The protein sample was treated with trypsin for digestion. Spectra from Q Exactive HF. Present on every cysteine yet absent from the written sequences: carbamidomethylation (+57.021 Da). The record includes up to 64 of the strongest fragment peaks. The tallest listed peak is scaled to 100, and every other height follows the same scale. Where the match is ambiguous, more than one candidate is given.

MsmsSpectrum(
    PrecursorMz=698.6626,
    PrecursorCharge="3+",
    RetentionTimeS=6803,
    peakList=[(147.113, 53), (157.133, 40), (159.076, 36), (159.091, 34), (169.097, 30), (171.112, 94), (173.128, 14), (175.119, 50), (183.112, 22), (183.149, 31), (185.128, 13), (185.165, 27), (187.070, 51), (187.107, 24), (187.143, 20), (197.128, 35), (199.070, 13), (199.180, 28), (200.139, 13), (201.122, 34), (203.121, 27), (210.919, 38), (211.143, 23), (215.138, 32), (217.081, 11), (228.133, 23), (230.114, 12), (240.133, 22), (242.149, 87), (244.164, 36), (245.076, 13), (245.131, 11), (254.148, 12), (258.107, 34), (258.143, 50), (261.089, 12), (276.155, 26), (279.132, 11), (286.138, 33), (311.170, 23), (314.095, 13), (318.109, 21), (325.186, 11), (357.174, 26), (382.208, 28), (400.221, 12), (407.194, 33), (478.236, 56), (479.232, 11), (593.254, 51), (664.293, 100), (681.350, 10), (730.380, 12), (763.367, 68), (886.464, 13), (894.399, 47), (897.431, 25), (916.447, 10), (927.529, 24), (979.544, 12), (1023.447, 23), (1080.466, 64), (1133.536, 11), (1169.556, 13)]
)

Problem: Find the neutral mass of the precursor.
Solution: Result 2092.966 Da; calc: (m/z − 1.00728) × 3.

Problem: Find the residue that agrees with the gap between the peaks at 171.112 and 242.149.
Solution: Taking the difference yields 71.037, in agreement with alanine (A), residue mass 71.037.

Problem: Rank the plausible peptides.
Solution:
1) VAAISAADESVGEMVADAMEK (99%)

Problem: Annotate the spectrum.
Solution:
- 147.113: y1
- 157.133: AI-28 internal
- 159.076: SA internal
- 169.097: SV-18 internal
- 171.112: b2
- 173.128: IS-28 internal
- 183.112: IS-18 internal
- 185.128: AI internal
- 187.070: AD internal
- 187.107: SV internal
- 199.070: ES-18 internal
- 201.122: IS internal
- 217.081: ES internal
- 230.114: SAA internal
- 242.149: b3
- 245.076: DE internal
- 258.107: AAD internal
- 258.143: y2-18
- 261.089: EM internal
- 276.155: y2
- 286.138: VGE internal
- 318.109: GEM internal
- 357.174: VADA internal
- 407.194: y3
- 478.236: y4
- 593.254: y5
- 664.293: y6
- 681.350: b8-18
- 763.367: y7
- 894.399: y8
- 897.431: b10-18
- 1023.447: y9
- 1080.466: y10

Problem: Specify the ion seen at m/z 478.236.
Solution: m/z 478.236, ion y4, the last 4 residues (AMEK), charge 1+.

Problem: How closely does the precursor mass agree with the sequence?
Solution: Expected m/z 698.6625; deviation +0.1 ppm.